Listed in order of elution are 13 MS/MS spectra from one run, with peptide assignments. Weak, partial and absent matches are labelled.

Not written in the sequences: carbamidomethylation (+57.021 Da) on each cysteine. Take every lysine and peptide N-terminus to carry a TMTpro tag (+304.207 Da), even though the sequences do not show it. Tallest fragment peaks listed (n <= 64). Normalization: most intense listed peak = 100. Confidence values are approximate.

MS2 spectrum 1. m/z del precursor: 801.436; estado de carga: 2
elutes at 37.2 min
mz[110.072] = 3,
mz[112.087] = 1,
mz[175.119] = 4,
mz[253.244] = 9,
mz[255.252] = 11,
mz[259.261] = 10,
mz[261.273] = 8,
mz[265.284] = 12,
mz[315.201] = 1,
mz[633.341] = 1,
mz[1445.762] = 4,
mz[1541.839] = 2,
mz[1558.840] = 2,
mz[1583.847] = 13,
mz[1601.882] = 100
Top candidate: LGIHEDSTNRR, 60%; else another sequence or form, 40%
Peak identities:
110.072	immonium H
112.087	immonium R-NH3
175.119	y1
633.341	y5

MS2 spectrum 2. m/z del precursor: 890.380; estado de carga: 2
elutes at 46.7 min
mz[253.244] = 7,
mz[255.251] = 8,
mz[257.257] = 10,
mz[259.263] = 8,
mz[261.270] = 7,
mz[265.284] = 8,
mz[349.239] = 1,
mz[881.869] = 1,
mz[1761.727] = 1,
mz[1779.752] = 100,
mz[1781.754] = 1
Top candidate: FCQCSSECQNR, 60%; else another sequence or form, 40%
Peak identities:
881.869	prec-NH3 2+
1779.752	prec

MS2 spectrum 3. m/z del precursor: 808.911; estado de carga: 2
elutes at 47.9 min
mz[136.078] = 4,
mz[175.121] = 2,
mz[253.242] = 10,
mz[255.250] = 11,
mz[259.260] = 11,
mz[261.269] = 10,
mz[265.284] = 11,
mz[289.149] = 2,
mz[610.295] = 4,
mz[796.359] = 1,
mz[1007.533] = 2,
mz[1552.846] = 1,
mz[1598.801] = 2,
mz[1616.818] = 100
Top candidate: STTQVADSGYQR, 90%
Residues the ladder does not order: S1-V5, A6-D7, S8-Q11
Peak identities:
136.078	immonium Y
175.121	y1
610.295	y5
796.359	y7
1007.533	b7
1616.818	prec

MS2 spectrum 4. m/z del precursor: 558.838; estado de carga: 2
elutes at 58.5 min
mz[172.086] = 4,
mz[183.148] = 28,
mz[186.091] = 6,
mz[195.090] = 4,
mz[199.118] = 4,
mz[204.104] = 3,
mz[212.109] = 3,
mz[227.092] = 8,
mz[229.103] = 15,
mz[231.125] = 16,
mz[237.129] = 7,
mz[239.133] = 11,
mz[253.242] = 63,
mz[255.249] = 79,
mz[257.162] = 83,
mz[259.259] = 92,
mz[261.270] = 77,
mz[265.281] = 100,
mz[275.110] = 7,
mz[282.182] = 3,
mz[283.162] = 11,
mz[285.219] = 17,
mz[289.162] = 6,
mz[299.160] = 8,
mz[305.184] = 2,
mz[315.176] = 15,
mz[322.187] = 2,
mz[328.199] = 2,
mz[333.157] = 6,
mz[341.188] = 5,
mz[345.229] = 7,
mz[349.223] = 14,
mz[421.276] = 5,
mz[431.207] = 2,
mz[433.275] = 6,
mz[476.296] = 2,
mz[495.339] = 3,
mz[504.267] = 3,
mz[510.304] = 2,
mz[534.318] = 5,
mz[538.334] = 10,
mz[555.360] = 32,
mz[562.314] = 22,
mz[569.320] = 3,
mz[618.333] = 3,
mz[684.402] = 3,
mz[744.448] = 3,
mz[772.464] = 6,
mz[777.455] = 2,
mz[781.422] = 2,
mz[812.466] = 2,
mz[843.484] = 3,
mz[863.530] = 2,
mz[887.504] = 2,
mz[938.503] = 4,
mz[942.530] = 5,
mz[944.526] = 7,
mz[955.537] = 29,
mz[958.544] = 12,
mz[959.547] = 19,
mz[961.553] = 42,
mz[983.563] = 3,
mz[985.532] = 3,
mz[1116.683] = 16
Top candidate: QEPIAVR, 90%
Residues the ladder does not order: P3-I4, V6-R7
Peak identities:
257.162	y2-NH3
328.199	y3-NH3
345.229	y3
433.275	b1
534.318	a2
538.334	y5-NH3
555.360	y5
562.314	b2
684.402	y6
772.464	b4
843.484	b5

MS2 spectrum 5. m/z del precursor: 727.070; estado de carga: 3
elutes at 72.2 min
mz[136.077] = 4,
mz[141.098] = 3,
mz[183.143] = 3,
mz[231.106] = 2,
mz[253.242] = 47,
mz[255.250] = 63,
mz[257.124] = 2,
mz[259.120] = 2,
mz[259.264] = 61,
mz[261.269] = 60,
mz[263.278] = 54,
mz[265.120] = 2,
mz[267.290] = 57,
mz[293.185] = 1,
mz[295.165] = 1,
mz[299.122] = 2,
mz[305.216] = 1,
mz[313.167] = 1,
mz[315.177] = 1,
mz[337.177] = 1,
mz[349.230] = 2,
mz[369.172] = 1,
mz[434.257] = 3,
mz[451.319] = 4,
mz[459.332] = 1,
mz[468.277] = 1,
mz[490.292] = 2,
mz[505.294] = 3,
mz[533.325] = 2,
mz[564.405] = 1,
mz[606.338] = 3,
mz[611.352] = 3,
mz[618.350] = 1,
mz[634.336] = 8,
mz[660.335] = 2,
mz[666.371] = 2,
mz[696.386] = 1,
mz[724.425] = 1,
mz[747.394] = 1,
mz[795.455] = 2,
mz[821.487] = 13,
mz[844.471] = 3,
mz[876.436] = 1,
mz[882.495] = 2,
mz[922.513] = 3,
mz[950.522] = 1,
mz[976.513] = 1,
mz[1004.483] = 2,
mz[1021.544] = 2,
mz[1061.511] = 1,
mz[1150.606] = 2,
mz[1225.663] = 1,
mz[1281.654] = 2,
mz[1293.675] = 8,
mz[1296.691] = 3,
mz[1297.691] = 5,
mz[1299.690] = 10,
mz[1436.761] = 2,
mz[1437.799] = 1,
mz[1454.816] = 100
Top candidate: GQQEEQGAQVQQLK, 90%
Residues the ladder does not order: G1-Q2, A8-Q12
Peak identities:
305.216	intact tag
451.319	y1
490.292	b2
564.405	y2
618.350	b3
747.394	b4
876.436	b5
1004.483	b6
1061.511	b7
Probable co-eluting peptide: EAEPLCK, 2+, precursor 727.91. Ions: b2 505.294, y2 611.352, b3 634.336, y4 821.487, b5 844.471, y5 950.522

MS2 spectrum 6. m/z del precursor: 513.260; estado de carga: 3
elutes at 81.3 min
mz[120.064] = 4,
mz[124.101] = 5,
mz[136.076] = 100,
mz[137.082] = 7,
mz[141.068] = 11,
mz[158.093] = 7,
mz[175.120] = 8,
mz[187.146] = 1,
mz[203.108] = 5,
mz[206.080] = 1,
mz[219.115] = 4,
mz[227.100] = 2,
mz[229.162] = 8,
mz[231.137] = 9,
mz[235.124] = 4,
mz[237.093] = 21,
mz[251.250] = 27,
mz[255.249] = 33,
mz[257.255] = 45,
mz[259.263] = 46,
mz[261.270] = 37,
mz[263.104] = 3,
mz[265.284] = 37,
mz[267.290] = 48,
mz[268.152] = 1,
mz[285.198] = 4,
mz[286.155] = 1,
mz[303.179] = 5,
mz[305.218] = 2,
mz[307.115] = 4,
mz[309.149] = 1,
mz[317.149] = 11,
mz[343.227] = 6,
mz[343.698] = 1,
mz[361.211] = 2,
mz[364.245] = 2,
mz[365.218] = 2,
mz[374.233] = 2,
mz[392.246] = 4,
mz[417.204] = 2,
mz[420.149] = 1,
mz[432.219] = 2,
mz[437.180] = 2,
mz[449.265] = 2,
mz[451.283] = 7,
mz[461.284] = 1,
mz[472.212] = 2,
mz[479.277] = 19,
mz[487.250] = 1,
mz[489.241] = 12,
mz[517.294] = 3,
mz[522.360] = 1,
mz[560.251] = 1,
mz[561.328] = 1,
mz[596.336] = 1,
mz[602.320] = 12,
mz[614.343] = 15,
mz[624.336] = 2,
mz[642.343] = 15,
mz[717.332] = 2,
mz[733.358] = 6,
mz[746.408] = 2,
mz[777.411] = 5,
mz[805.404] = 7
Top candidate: SSYYMIGEQR, 99%
Residues the ladder does not order: none
Peak identities:
136.076	immonium Y
158.093	y1-NH3
175.120	y1
286.155	y2-NH3
303.179	y2
364.245	a1
392.246	b1
432.219	y3
451.283	a2
472.212	y4-NH3
479.277	b2
489.241	y4
602.320	y5
614.343	a3
624.336	b3-H2O
642.343	b3
733.358	y6
777.411	a4
805.404	b4

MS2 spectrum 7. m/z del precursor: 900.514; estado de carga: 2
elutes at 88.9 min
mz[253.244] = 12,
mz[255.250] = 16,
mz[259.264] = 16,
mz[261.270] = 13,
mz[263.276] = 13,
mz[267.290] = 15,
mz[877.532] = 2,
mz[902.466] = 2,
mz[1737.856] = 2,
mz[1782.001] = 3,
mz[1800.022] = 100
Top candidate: SLETTSPEISK, 60%; else another sequence or form, 40%
Peak identities:
877.532	y5
1800.022	prec

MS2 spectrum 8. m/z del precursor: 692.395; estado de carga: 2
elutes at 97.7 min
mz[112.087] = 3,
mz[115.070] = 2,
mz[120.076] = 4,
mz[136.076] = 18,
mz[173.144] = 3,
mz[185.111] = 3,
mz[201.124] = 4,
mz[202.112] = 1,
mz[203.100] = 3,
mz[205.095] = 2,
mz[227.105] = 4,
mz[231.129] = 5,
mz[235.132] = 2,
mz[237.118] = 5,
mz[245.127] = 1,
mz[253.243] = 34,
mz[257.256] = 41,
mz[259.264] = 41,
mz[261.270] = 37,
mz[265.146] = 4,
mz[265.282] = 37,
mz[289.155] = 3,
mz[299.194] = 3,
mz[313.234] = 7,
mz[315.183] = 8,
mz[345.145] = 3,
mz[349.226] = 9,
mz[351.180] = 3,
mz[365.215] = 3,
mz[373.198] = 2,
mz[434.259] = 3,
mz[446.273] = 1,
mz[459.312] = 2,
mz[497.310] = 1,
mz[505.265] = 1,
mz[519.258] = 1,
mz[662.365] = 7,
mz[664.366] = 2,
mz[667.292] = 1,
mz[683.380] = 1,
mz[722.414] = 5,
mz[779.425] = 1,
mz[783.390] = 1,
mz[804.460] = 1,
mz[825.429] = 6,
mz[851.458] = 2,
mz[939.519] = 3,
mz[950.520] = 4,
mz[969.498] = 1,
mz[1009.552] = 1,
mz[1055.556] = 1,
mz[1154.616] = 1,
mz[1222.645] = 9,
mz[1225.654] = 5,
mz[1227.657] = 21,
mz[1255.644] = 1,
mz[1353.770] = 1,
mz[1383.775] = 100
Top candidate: EVEYIALSR, 90%
Residues the ladder does not order: L7-R9
Peak identities:
112.087	immonium R-NH3
136.076	immonium Y
245.127	y2-NH3
434.259	b1
446.273	y4
662.365	b3
683.380	prec-H2O 2+
722.414	y6
825.429	b4
851.458	y7
950.520	y8
1009.552	b6
1383.775	prec

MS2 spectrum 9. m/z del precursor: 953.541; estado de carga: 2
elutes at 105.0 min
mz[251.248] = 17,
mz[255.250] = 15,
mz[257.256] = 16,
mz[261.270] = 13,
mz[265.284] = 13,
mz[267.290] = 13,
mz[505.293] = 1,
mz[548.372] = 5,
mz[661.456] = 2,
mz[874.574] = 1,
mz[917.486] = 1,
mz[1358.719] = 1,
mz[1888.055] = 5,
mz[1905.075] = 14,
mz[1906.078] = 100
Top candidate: AESPEVDVNLPK, 90%
Residues the ladder does not order: A1-E2, S3-V6, V8-N9, P11-K12
Peak identities:
505.293	b2
548.372	y2
661.456	y3
874.574	y5
917.486	b6
1358.719	b10
1906.078	prec

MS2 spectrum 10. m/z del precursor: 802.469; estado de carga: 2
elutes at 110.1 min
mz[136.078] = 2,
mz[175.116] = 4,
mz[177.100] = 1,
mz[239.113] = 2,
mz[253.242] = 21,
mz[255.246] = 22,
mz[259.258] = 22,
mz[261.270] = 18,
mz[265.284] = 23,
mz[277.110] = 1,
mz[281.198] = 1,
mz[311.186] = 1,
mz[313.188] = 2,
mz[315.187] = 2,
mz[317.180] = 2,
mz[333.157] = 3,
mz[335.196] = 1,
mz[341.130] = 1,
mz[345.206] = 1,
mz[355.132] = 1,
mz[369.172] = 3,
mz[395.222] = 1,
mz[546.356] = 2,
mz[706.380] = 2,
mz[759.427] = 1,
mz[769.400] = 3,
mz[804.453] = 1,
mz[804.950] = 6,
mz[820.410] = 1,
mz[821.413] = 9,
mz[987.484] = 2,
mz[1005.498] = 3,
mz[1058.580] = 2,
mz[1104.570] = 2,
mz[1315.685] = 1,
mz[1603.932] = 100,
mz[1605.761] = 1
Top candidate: QIAVETQEILR, 90%
Residues the ladder does not order: Q1-I2, A3-E5, T6-L10
Peak identities:
175.116	y1
546.356	b2
759.427	y6
1058.580	y9
1603.932	prec

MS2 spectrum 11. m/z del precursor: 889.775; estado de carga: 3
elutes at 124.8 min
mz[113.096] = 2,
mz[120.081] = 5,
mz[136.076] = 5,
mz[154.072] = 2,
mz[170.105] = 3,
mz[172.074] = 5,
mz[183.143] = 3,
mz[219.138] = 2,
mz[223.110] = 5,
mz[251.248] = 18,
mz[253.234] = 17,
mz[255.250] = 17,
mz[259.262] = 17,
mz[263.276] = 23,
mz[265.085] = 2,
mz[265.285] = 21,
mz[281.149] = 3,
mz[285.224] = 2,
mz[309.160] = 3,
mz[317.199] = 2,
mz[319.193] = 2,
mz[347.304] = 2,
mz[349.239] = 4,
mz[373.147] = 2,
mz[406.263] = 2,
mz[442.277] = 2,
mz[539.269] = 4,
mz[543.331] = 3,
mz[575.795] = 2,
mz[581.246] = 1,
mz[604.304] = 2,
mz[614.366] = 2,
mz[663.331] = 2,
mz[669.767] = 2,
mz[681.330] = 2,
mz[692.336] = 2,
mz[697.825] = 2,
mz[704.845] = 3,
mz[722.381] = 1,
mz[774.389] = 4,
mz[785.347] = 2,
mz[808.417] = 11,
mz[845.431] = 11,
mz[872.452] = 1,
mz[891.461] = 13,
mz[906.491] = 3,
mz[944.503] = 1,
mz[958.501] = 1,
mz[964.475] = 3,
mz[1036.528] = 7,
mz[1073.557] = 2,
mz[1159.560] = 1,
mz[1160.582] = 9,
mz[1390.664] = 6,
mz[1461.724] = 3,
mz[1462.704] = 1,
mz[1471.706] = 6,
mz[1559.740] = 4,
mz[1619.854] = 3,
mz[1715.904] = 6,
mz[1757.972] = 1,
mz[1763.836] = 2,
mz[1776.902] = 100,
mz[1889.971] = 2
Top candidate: MSLGDVENGNSVSEVACATGPLR, 90%
Residues the ladder does not order: M1-D5, V6-E7, N8-V12, G20-R23
Peak identities:
442.277	y4
543.331	y5
614.366	y6
774.389	y7
808.417	b5
845.431	y8
944.503	y9
1036.528	b7
1073.557	y10
1160.582	y11
1390.664	b11-H2O

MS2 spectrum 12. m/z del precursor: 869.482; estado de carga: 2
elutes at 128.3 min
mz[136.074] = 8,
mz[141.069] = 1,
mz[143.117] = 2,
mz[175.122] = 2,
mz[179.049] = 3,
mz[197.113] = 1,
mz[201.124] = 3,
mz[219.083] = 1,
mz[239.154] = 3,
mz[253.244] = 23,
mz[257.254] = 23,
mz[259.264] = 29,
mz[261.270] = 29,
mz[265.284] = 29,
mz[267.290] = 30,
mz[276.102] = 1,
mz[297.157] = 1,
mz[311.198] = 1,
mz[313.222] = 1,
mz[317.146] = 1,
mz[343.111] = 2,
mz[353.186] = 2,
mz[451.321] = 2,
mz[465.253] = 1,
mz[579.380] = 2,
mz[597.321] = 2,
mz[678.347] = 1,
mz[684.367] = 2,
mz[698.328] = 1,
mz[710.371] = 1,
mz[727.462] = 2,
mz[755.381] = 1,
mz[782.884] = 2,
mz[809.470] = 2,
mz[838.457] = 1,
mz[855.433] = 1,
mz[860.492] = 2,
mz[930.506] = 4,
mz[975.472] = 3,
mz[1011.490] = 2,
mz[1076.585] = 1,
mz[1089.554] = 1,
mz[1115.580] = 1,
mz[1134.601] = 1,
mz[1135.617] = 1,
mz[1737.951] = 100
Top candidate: DELFSDIYK, 90%
From protein: Translationally-controlled tumor protein (Tpt1, A0A8C2MTK2); Residues the ladder does not order: D1-L3, F4-D6, I7-Y8
Peak identities:
136.074	immonium Y
451.321	y1
727.462	y3
860.492	prec-H2O 2+
1011.490	b6
1076.585	y6
1737.951	prec

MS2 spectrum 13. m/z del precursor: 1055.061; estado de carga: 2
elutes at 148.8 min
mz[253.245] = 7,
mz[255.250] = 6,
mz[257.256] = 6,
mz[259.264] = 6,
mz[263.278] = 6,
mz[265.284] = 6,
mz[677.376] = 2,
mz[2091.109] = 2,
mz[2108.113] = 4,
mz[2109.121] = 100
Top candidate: GISDPLTVFEQTEAAAR, 60%; else another sequence or form, 40%
Peak identities:
677.376	b4
2109.121	prec

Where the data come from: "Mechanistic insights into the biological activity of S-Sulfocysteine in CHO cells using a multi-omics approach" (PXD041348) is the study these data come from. The sample was sourced from Cricetulus griseus. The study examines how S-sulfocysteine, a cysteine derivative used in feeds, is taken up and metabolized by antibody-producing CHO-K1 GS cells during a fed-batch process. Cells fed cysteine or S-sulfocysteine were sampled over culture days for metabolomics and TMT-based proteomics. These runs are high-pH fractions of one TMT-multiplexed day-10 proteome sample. Recorded for this sample: run type: fraction series; strain: CHO-K1 GS; material: cells; extract: tryptic peptides, high pH reversed-phase fraction; fraction: fraction 2. Enzyme used for proteolysis: trypsin. Measurements were performed with timsTOF Pro as the instrument.